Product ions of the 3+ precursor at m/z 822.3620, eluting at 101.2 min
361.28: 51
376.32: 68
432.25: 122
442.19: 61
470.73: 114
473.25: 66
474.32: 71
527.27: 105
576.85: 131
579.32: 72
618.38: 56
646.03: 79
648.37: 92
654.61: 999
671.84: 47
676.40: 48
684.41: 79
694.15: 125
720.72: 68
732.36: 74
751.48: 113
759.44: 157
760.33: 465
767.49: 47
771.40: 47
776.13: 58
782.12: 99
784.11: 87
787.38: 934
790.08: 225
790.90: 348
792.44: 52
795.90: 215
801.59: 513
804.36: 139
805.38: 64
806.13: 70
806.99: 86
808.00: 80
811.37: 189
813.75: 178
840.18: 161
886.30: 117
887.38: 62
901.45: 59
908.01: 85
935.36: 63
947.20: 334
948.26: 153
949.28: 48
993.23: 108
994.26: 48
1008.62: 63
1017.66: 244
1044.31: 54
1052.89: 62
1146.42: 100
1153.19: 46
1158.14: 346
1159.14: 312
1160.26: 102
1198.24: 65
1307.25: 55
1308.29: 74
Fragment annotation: {"y3": 432.25, "b3": 473.25, "y9^2": 576.85, "y4": 579.32, "y11^2": 654.61, "y5": 694.15, "b5": 787.38, "y14^2": 840.18, "b14^2": 886.30, "b6": 947.20, "b6 isotope": 948.26, "y8": 993.23, "y8 isotope": 994.26, "b16^2": 1017.66, "b7": 1044.31, "b17^2": 1052.89, "b18^2": 1146.42, "y9": 1153.19, "b8": 1158.14, "b8 isotope": 1159.14, "y11": 1307.25}
Interpretation: (+229.16)-AGDWQC(+57.02)PNPGC(+57.02)GNQN(+0.98)FAWR, probability 90%
Modifications: a TMT 6/10/11-plex tag on the N-terminus, carbamidomethylation on C6, carbamidomethylation on C11 and deamidation on N15 | Formula: C103[13C]4H150N31[15N]O32S2 | Precursor error: +0.1 ppm | Intensity explained: 49% | Bond coverage: 12 of 18 | Species: Homo sapiens | Residues whose order the peaks leave open: A1-D3, W4-Q5, P9-G10, G12-Q14

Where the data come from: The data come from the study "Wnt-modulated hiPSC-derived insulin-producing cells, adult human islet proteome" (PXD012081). Derived from Homo sapiens. Sample conditions: run type: fraction series; material: hiPSC-derived pancreatic endocrine cells and adult pancreatic islets (mixed in TMT pool); extract: basic pH reversed-phase peptide fraction. Digestion of the proteins employed trypsin. Instrument: Orbitrap Fusion, CID. Fragment m/z values are accurate only to about 0.5.